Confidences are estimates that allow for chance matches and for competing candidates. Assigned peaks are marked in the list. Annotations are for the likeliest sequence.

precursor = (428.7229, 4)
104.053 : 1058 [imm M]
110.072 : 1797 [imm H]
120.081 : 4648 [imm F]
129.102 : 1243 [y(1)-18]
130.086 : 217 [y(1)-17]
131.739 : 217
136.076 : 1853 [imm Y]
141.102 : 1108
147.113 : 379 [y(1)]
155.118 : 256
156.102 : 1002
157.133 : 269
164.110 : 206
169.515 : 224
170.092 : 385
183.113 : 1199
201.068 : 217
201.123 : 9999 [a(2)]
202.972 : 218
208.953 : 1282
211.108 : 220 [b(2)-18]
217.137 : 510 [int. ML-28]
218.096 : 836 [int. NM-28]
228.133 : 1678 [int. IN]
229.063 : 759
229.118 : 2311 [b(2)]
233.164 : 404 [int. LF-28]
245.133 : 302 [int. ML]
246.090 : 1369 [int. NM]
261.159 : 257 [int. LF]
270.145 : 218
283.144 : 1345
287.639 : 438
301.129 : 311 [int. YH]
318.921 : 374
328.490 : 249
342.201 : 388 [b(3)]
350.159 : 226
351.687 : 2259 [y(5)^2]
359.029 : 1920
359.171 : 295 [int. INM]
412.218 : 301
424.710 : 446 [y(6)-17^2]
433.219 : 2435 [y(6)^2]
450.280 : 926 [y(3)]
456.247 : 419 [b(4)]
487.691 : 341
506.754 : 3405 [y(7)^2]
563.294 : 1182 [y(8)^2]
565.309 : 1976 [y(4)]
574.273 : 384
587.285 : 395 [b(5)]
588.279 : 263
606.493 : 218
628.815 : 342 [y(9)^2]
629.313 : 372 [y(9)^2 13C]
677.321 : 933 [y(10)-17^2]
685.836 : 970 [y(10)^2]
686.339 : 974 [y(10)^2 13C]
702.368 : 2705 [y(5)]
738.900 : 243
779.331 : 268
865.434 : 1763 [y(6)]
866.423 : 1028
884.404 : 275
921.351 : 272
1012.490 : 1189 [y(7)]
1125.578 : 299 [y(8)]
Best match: DIINMLFYHDRFK (confident)
PTMs: none; Monoisotopic mass: 1710.8552 Da; Mass error: +4.3 ppm; Matched intensity: 77%; Species: Homo sapiens; Stretches of unproven order: D1-I2, R11-F12

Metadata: The sample was sourced from Homo sapiens. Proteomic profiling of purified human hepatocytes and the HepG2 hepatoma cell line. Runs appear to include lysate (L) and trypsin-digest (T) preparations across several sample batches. Recorded for this sample: method: Q Exactive, LC-MS/MS. Enzymatic digestion was performed using trypsin. The method of fragmentation was HCD.